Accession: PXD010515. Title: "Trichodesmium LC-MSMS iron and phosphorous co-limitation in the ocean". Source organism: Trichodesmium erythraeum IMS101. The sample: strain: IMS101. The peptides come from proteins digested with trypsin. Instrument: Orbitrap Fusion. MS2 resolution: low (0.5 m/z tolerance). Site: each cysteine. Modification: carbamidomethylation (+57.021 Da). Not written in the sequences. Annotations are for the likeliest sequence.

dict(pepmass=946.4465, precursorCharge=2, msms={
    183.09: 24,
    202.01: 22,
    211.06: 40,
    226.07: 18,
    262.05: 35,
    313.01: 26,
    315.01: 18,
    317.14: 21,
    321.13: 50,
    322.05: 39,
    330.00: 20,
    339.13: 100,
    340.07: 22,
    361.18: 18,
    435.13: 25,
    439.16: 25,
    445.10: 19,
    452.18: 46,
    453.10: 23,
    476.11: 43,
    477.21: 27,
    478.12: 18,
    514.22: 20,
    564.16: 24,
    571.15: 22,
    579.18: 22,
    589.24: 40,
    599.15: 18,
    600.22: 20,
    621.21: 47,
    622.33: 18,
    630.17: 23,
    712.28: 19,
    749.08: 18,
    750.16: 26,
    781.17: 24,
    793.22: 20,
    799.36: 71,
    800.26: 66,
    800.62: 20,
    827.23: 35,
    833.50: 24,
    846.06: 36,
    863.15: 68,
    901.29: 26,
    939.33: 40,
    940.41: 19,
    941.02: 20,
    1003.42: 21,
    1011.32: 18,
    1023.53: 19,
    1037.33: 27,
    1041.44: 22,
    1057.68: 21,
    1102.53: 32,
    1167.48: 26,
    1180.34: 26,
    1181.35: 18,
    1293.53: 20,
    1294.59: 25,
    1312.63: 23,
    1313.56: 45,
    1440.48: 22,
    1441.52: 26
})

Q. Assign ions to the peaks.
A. [(317.14, "y3+ +GLK"), (564.16, "y5+ +SC"), (621.21, "y6+ +G"), (750.16, "y7+ +E"), (863.15, "y8+ +L"), (1180.34, "y11+ +DSD"), (1293.53, "y12+ +I"), (1440.48, "y13+ +F"), (846.06, "y15++ +HL"), (202.01, "b2+ +SN"), (339.13, "b3+ +H"), (452.18, "b4+ +L"), (599.15, "b5+ +F"), (712.28, "b6+ +I"), (827.23, "b7+ +D"), (321.13, "b3-H2O+"), (435.13, "b4-NH3+"), (1011.32, "b9-H2O+"), (571.15, "a5+"), (799.36, "a7+"), (622.33, "y6+ isotope"), (1181.35, "y11+ isotope")]

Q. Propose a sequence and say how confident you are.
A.
1) SNHLFIDSDLEGSCGLK, high

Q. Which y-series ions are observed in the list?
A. y3, y5, y6, y7, y8, y11, y12, y13 and y15.

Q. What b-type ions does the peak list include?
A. b2, b3, b4, b5, b6 and b7.

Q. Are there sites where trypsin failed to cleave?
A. No missed sites.